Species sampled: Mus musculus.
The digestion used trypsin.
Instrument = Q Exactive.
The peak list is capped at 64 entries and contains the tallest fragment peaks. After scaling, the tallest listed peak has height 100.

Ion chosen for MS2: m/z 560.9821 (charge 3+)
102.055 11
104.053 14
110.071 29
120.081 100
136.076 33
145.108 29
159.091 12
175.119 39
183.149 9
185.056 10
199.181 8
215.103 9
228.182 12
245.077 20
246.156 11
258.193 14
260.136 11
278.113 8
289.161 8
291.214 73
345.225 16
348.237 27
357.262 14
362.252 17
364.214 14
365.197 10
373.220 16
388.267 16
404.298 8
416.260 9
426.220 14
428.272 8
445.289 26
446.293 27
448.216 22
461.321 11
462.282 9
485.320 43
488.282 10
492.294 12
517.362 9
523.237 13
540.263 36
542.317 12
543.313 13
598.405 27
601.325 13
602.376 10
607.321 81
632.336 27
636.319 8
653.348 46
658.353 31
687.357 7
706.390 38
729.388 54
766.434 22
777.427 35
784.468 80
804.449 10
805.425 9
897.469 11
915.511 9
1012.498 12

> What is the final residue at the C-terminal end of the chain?
Arginine, symbol R.

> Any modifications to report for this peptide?
Yes, the peptide has an iTRAQ 4-plex tag on the N-terminus.

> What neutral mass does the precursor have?
Result 1679.924 Da; calc: (m/z − 1.00728) × 3.

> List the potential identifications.
(+144.10)-LVQLADMLLNHNR (99%)

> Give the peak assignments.
104.053 [immonium M], 110.071 [immonium H], 145.108 [tag ion], 175.119 [y1], 258.193 [b1], 289.161 [y2], 357.262 [b2], 426.220 [y3], 485.320 [b3], 523.237 [y4-NH3], 540.263 [y4], 598.405 [b4], 636.319 [y5-NH3], 653.348 [y5], 766.434 [y6], 784.468 [b6], 897.469 [y7], 915.511 [b7], 1012.498 [y8]

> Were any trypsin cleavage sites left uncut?
No site was missed.